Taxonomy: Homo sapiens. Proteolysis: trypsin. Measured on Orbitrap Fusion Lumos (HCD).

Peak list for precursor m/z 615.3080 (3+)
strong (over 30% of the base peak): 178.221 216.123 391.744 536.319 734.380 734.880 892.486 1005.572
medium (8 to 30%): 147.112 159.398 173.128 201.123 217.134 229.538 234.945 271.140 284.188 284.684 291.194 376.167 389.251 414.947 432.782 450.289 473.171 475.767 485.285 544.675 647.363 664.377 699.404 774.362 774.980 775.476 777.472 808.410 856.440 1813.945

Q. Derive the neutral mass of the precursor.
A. It is 1842.902 Da, since (m/z − 1.00728) × 3 gives that value.

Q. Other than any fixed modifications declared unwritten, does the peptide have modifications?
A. Yes. On the peptide: a diglycine remnant of ubiquitin on K14.

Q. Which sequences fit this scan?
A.
#1 LSSTDDGYIDLQFK(+114.04)K: 98%

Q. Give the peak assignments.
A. 892.49 y6 | 1005.57 y7 | 536.32 y3 | 201.12 b2 | 389.25 y2 | 173.13 a2 | 664.38 y4 | 147.11 y1

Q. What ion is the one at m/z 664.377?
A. The peak at m/z 664.377 is y4: the last 4 residues (QFKK), charge 1+.

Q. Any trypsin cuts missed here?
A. There are none.

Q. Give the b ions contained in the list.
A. b2.

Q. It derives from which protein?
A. Transmembrane protein 230 (TMEM230, Q96A57), residues 22 to 36.